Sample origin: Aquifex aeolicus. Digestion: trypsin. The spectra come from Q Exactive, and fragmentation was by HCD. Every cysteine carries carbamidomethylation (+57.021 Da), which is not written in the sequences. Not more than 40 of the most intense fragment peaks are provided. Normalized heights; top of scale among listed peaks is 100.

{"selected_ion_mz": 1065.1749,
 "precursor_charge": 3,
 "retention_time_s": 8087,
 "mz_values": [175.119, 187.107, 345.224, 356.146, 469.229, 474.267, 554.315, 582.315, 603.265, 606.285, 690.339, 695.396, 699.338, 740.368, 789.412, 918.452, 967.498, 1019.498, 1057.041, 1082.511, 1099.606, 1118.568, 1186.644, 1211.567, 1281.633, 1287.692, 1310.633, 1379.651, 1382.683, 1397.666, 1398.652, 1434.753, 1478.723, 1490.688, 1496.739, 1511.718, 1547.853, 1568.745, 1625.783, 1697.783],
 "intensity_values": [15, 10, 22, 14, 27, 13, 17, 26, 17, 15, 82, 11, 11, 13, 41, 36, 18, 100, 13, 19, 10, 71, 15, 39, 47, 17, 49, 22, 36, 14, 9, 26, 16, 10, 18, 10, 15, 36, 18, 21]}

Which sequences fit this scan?
AFVVHGEGGIDEVSVEGETYVTEVSEEGIR - secure

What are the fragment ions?
- 175.119: y1
- 187.107: int. VS
- 345.224: y3
- 474.267: y4
- 606.285: b12(2+)
- 690.339: y6
- 699.338: b14(2+)
- 740.368: b7
- 789.412: y7
- 918.452: y8
- 967.498: b10
- 1019.498: y9
- 1118.568: y10
- 1211.567: b12
- 1281.633: y11
- 1310.633: b13
- 1379.651: b14-H2O
- 1382.683: y12
- 1397.666: b14
- 1478.723: b15-H2O
- 1496.739: b15
- 1511.718: y13
- 1568.745: y14
- 1625.783: b16
- 1697.783: y15

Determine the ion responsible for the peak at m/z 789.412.
The peak at m/z 789.412 comes from y7, that is, the last 7 residues (VSEEGIR), charge 1+.

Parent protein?
Anthranilate phosphoribosyltransferase (trpD, O66576), residues 218 to 247.

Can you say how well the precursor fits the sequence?
The deviation from the calculated m/z of 1065.1772 is -2.2 ppm.